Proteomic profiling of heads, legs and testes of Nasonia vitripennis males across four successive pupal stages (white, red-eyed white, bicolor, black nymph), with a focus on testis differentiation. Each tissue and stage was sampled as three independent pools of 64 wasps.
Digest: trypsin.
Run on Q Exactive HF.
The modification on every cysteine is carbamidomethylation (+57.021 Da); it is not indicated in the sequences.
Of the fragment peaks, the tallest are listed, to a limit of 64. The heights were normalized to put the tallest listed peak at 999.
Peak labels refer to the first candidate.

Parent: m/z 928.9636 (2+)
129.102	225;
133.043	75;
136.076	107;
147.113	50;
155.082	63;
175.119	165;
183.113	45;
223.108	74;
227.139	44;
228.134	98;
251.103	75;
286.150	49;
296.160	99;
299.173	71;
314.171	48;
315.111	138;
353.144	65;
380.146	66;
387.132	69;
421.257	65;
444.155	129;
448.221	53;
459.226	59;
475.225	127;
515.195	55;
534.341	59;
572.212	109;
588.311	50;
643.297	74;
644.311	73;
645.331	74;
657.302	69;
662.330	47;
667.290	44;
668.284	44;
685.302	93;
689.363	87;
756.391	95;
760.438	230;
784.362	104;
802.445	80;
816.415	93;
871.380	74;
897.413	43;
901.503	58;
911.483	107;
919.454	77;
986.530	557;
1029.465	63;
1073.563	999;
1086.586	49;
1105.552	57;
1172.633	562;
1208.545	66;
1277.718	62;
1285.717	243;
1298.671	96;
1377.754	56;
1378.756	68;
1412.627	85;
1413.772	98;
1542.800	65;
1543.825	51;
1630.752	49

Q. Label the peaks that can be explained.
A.
| m/z | ion |
|---|---|
| 175.12 | y1+ +R |
| 421.26 | y3+ +FV |
| 534.34 | y4+ +I |
| 760.44 | y6+ +PE |
| 986.53 | y8+ +PE |
| 1073.56 | y9+ +S |
| 1172.63 | y10+ +V |
| 1285.72 | y11+ +L |
| 1413.77 | y12+ +Q |
| 1542.80 | y13+ +E |
| 155.08 | b2+ +GP |
| 315.11 | b3+ +C |
| 444.16 | b4+ +E |
| 572.21 | b5+ +Q |
| 685.30 | b6+ +L |
| 784.36 | b7+ +V |
| 667.29 | b6-H2O+ |
| 657.30 | a6+ |
| 387.13 | int(PCE) |
| 515.20 | int(PCEQ) |
| 133.04 | imm C(cam) |

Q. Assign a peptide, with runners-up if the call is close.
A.
1. GPCEQLVSPEPEIFVR [0.99]

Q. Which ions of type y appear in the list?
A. y1, y3, y4, y6, y8, y9, y10, y11, y12 and y13.

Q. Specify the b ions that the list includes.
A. b2, b3, b4, b5, b6 and b7.